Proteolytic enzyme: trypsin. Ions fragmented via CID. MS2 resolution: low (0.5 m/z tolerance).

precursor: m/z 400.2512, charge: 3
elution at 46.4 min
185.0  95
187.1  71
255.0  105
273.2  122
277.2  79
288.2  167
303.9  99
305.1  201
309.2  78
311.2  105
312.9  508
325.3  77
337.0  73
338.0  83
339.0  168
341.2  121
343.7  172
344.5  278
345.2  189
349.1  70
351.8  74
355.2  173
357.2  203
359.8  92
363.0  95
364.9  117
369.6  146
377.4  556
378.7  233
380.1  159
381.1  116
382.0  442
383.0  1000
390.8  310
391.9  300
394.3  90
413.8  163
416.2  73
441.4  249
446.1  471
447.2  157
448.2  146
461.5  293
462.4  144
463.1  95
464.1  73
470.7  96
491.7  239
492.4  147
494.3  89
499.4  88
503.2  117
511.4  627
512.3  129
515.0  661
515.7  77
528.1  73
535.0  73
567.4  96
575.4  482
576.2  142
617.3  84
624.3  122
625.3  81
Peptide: unassigned
Neutral mass: 1197.732 Da